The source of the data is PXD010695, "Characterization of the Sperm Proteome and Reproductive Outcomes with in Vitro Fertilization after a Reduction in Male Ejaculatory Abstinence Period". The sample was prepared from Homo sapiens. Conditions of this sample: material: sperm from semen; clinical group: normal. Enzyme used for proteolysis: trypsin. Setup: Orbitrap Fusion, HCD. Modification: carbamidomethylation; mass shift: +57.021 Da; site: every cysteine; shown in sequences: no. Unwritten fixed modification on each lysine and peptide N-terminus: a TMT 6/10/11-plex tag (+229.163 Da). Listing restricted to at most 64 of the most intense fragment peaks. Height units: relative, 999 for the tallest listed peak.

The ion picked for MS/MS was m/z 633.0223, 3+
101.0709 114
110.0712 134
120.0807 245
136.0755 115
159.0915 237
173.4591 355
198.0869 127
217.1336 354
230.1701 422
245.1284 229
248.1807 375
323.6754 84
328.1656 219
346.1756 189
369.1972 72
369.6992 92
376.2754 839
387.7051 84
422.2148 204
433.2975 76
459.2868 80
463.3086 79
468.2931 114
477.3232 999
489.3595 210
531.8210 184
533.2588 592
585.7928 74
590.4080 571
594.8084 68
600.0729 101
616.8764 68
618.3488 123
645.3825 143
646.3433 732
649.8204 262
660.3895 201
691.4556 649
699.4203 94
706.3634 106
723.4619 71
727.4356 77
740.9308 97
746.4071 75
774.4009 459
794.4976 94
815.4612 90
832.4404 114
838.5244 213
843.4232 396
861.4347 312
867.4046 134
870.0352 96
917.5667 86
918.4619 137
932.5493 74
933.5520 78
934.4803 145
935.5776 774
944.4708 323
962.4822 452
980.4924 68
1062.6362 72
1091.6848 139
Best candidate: DMGLQSTPFTLTK 99%
Modified residues: only the fixed ones
Chemical formula: C79[13C]8H143N17[15N]2O25S
Backbone bonds with an ion: 10 of 12
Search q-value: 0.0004
Residues whose order the peaks leave open: D1-G3
Marked peaks: 477.32 y2; 376.28 y1; 935.58 y6; 646.34 b4; 691.46 y4; 533.26 b3; 590.41 y3; 774.40 b5; 962.48 b7; 230.17 cleaved tag; 843.42 b6-H2O; 217.13 int(PF-CO); 944.47 b7-H2O; 861.43 b6; 120.08 imm(F); 245.13 int(PF); 328.17 int(TPF-H2O); 838.52 y5; 346.18 int(TPF); 618.35 a4; 101.07 imm(Q); 468.29 y6++; 917.57 y6-H2O; 459.29 y6-H2O++; 746.41 a5